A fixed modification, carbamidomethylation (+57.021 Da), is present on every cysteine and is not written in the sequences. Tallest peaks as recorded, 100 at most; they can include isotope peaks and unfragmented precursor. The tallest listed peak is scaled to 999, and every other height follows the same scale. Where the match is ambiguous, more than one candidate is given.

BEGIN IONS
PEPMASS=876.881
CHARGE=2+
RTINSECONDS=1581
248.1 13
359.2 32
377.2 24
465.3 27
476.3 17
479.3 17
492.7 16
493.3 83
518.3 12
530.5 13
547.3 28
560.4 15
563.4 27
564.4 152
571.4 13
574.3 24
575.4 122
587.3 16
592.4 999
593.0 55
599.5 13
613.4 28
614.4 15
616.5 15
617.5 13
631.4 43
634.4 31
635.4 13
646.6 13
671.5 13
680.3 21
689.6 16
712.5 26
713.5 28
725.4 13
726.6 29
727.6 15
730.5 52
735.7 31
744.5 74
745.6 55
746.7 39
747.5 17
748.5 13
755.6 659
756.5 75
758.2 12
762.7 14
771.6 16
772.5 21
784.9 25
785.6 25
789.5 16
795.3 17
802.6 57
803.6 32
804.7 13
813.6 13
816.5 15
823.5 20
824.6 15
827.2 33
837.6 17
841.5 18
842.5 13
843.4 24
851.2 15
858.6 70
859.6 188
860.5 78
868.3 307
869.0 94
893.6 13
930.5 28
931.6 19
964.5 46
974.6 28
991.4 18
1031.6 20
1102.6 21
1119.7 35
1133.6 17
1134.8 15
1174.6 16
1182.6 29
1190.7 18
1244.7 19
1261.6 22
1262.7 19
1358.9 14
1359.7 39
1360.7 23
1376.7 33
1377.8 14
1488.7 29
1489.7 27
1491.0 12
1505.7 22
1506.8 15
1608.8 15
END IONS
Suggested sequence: QDMREEAMQAADETK
Confidence in the match: confident, 99%
Other possibilities: none
Modifications: none
Protein: Uncharacterized protein YtxH (ytxH, P40780)
Location: 111-125
Measured neutral mass: 1751.747 Da
Residues whose order the peaks leave open: Q1-D2, M3-E5, A7-Q9, T14-K15
Peak annotations: 377.2: y3, 563.4: y5, 634.4: y6, 964.5: y9, 547.3: y10 2+, 755.6: y13 2+, 1119.7: b9, 1261.6: b11, 1376.7: b12, 1505.7: b13, 359.2: y3-H2O, 744.5: y7-H2O, 772.5: b6-NH3, 843.4: b7-NH3, 974.6: b8-NH3, 1102.6: b9-NH3, 1359.7: b12-NH3, 1488.7: b13-NH3, 868.3: precursor-H2O 2+, 635.4: y6 M+1, 1262.7: b11 M+1, 1377.8: b12 M+1, 1489.7: b13-NH3 M+1, 1506.8: b13 M+1

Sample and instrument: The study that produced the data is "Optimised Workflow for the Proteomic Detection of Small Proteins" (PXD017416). The sample is from Bacillus subtilis subsp. subtilis str. 168. Digestion of the proteins employed trypsin. Precursors were fragmented using CID. The fragment scans are low resolution (about ±0.5 m/z).